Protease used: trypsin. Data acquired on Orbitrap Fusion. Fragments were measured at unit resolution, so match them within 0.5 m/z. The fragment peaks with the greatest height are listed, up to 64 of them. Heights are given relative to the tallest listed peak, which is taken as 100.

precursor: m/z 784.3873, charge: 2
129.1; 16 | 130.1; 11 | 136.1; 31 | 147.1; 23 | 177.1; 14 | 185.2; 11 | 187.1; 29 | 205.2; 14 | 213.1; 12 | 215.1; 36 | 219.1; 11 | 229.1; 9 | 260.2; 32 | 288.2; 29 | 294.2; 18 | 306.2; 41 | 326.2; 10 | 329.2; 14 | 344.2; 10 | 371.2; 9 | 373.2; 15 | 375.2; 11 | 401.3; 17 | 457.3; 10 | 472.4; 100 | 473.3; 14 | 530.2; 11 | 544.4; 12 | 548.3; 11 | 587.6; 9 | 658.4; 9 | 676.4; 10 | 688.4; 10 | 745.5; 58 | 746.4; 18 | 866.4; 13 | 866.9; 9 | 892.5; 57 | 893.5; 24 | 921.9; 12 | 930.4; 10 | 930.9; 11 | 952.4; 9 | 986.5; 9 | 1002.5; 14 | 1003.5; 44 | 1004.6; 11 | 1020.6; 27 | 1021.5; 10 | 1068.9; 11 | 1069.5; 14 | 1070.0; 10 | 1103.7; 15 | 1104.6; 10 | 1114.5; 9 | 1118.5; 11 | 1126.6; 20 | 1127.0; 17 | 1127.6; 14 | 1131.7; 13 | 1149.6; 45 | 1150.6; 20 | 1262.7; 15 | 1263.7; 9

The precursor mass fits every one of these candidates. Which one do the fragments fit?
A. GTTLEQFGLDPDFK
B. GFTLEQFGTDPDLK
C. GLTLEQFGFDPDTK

The answer is B. b and y ions matched in the spectrum: 4 for A, 16 for B and 1 for C.

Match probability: 0.99
Explained peaks: 472.4 -> y4, 745.5 -> y7, 892.5 -> y8, 1149.6 -> y10, 1003.5 -> y9-17, 306.2 -> b3, 260.2 -> y2, 288.2 -> b3-18, 187.1 -> b2-18, 1020.6 -> y9, 893.5 -> y8 iso1, 147.1 -> y1, 1150.6 -> y10 iso1, 746.4 -> y7 iso1, 401.3 -> b4-18, 129.1 -> y1-18, 373.2 -> y7^2+, 1262.7 -> y11, 177.1 -> a2, 205.2 -> b2, 1002.5 -> y9-18, 473.3 -> y4 iso1, 548.3 -> b5, 1004.6 -> y9-17 iso1, 375.2 -> y3, 688.4 -> y6, 1021.5 -> y9 iso1, 676.4 -> b6, 658.4 -> b6-18, 1263.7 -> y11 iso1